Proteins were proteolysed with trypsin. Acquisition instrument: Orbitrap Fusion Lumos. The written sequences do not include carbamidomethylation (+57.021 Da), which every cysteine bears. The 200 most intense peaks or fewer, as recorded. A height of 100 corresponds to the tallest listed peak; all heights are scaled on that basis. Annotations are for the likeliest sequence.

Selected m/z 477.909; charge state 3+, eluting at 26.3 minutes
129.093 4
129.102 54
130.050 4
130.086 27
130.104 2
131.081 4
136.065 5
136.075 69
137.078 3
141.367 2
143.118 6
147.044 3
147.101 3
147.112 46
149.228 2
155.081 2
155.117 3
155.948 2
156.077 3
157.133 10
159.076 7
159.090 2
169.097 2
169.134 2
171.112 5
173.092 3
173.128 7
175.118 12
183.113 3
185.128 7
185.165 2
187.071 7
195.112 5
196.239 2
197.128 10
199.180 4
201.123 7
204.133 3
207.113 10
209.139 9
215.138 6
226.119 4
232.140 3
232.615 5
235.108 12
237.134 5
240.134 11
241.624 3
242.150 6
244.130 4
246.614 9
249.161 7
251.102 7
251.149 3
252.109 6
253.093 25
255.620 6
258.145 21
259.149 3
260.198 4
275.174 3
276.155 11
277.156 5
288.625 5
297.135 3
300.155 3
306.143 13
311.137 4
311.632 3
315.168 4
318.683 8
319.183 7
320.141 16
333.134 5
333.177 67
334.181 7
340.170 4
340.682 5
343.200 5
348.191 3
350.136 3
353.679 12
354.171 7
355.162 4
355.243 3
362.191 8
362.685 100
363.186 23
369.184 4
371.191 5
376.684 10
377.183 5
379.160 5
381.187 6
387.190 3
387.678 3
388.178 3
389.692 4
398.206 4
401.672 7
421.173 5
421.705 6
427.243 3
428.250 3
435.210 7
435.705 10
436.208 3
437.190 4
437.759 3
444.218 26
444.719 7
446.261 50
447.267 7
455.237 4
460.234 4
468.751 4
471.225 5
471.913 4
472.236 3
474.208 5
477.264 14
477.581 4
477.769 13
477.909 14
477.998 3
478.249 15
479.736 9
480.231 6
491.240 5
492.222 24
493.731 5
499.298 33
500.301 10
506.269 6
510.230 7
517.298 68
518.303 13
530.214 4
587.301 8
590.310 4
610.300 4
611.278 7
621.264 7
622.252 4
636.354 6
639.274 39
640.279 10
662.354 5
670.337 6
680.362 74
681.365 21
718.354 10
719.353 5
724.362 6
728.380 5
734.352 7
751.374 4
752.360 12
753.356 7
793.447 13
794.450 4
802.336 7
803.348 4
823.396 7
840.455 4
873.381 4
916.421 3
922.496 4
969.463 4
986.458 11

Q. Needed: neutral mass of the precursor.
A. 1430.705 Da. Working: subtract the proton mass 1.00728 from the m/z, then multiply by 3.

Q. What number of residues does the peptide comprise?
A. 12 residues.

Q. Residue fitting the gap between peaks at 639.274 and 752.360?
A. The difference is 113.086, which corresponds to leucine or isoleucine (L/I), residue mass 113.084.

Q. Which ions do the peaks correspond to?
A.
147.112	y1
276.155	y2
333.177	y3
446.261	y4
517.298	y5
680.362	y6
340.682	y6++
793.447	y7
922.496	y8
590.310	y10++
253.093	b2
381.187	b3
510.230	b4
255.620	b4++
639.274	b5
320.141	b5++
752.360	b6
376.684	b6++
986.458	b8
493.731	b8++
129.102	y1-H2O
130.086	y1-NH3
258.145	y2-H2O
315.168	y3-H2O
428.250	y4-H2O
662.354	y6-H2O
492.222	b4-H2O
246.614	b4-H2O++
621.264	b5-H2O
622.252	b5-NH3
311.137	b5-H2O++
311.632	b5-NH3++
734.352	b6-H2O
611.278	a5
724.362	a6
472.236	p-NH3+++
477.909	p+++
143.118	internal IG-CO
157.133	internal AI-CO
159.076	internal GE-CO
171.112	internal IG
185.128	internal AI
187.071	internal GE
207.113	internal YA-CO
235.108	internal YA
242.150	internal AIG
244.130	internal N(deam)K
249.161	internal IY-CO
277.156	internal IY
300.155	internal IGE
348.191	internal IYA
371.191	internal AIGE
387.190	internal KEE
136.075	Imm-Y
130.104	y1-H2O 13C
137.078	Imm-Y 13C
259.149	y2-H2O 13C
334.181	y3 13C
377.183	b6++ 13C
447.267	y4 13C
518.303	y5 13C
640.279	b5 13C
681.365	y6 13C
794.450	y7 13C

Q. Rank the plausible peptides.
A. HN(deam)KEEIYAIGEK
Estimated confidence: 0.98

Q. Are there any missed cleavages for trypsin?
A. 1 missed, following K3.

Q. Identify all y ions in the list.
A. y1, y2, y3, y4, y5, y6, y7, y8 and y10.

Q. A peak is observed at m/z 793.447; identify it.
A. The identity of the m/z 793.447 peak is y7: the last 7 residues (IYAIGEK), charge 1+.